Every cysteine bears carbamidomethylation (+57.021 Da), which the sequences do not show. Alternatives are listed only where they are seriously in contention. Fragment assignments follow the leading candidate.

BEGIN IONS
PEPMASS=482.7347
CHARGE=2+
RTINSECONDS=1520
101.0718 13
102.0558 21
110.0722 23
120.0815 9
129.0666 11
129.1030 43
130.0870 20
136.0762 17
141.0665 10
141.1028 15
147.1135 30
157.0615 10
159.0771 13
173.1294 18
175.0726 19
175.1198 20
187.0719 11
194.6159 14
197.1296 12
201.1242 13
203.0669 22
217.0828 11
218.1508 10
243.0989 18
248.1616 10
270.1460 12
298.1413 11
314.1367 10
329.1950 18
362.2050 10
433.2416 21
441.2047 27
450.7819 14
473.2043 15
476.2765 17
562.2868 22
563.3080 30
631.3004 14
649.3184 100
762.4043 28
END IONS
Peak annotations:
| m/z | ion |
|---|---|
| 649.3184 | y6+ |
| 129.1030 | y1-H2O+ |
| 147.1135 | y1+ |
| 762.4043 | y7+ |
| 203.0669 | b2+ |
| 562.2868 | y5+ |
| 102.0558 | E immonium |
| 433.2416 | y4+ |
| 130.0870 | y1-NH3+ |
| 175.0726 | a2+ |
| 173.1294 | int(SL-CO) |
| 201.1242 | int(SL) |
| 217.0828 | int(SE) |
| 298.1413 | b3-H2O+ |
| 248.1616 | y2+ |
| 362.2050 | y3+ |
Putative peptide: N[+0.9840]SLSEANTK
Est. probability: 99%
Modified residues: deamidation on N1
Calculated monoisotopic mass: 963.4509 Da
Precursor mass error: +4.1 ppm
Intensity explained: 53%
Backbone bonds with an ion: 7 of 8
Observed mass: 963.455 Da

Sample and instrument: Biological source: Homo sapiens. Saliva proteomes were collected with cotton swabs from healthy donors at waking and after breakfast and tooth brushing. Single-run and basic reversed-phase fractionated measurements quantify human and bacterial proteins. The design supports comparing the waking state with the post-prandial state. The sample: material: saliva; clinical group: healthy. The peptides come from proteins digested with trypsin. The peptide ions were fragmented by HCD.